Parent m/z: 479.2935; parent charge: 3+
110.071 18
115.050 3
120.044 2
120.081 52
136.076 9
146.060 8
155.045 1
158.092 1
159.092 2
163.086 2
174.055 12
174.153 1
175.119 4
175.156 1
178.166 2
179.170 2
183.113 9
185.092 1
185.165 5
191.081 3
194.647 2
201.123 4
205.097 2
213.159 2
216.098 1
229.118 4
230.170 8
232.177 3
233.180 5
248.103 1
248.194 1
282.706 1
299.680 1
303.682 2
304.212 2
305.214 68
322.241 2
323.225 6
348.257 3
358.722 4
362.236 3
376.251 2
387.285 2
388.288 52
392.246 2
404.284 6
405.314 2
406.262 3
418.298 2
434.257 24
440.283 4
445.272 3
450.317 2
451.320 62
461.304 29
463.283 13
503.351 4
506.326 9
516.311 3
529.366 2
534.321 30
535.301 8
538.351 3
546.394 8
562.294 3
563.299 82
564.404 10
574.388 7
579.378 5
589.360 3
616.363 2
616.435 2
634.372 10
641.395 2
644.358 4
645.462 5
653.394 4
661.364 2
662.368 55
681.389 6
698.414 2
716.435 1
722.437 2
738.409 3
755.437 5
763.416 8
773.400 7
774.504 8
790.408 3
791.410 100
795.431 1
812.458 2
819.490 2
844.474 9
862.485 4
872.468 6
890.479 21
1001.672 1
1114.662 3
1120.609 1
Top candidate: unknown
Observed mass: 1434.859 Da

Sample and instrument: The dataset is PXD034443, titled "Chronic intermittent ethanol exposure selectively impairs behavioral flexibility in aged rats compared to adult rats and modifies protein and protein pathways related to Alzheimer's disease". Derived from Rattus norvegicus. Conditions of this sample: material: hippocampus; time: aged (70 weeks old at start); tmt mix: ethanol gavage and water gavage rats; fraction: 16. Peptides were produced with trypsin as the protease. The mass spectrometer was Q Exactive HF.